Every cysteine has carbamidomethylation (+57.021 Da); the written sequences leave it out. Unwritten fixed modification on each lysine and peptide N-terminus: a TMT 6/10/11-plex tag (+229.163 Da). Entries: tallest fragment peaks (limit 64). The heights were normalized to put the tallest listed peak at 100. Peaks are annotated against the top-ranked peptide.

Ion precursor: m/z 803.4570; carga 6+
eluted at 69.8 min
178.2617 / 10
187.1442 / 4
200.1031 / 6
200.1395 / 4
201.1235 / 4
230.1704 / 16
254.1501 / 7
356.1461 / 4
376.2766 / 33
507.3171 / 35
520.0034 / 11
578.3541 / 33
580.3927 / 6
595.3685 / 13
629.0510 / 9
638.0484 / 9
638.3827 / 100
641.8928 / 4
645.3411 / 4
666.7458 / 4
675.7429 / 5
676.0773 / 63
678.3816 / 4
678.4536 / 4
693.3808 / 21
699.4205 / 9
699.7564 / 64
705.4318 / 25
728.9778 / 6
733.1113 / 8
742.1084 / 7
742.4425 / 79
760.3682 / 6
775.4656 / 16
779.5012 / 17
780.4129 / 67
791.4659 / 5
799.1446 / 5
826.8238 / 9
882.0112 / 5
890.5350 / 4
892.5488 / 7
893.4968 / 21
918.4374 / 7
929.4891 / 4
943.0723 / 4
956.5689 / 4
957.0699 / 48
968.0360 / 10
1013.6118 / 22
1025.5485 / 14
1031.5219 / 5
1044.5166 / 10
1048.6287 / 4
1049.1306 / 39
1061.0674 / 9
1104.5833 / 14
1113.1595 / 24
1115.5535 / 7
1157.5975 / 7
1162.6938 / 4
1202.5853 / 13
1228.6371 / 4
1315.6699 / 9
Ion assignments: 376.28 = y1 +K, 507.32 = y2 +M, 578.35 = y3 +A, 693.38 = y4 +D, 780.41 = y5 +S, 893.50 = y6 +I, 882.01 = y12^2, 968.04 = y14^2 +GD, 580.39 = b4^2, 678.45 = b6^2 +PV, 728.98 = b7^2 +T, 779.50 = b8^2 +T, 520.00 = b8^3, 892.55 = b10^2 +PE, 595.37 = b10^3, 957.07 = b11^2 +E, 638.38 = b11^3, 1013.61 = b12^2 +I, 676.08 = b12^3, 1049.13 = b13^2 +A, 699.76 = b13^3, 1113.16 = b14^2 +Q, 742.44 = b14^3, 1162.69 = b15^2 +V, 775.47 = b15^3, 799.14 = b16^3 +A, 200.10 = AQ internal, 201.12 = VT internal, 356.15 = PEE internal, 645.34 = GDKD internal, 230.17 = whole tag
Proposed peptide: KQSKPVTTPEEIAQVATISANGDKDIGNIISDAMK
Certainty: 0.99
Mods: only the fixed ones
Calculated monoisotopic mass: 4814.7078 Da
Share of listed intensity explained: 76%
Backbone bonds with an ion: 19 of 34
Stretches of unproven order: K1-K4, P5-V6, P9-E10, T17-N21, G22-D23, K24-I29
Probably mixed in: YVWLVYEQDKPLNCDEPILSNR (4+, m/z 803.17): 678.38 = b3, 699.42 = y6, 791.47 = b4, 890.54 = b5

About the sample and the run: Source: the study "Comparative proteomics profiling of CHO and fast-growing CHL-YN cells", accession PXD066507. Species of origin: Cricetulus griseus. RIPA lysis, DTT/iodoacetamide, SP3 cleanup, on-bead trypsin digestion, TMT10plex labelling, pooling, basic reversed-phase fractionation into 24 fractions; nanoLC C18 90 min gradient, Orbitrap Fusion Lumos, data-dependent top-15 HCD MS2. Recorded for this sample: tmt channels: CHO-K1-IgG cells, CHL-YN-IgG cells, lung tissue (triplicates); fraction: 12. The protease here was trypsin. The peptide ions were fragmented by HCD; the mass spectrometer was Orbitrap Fusion Lumos.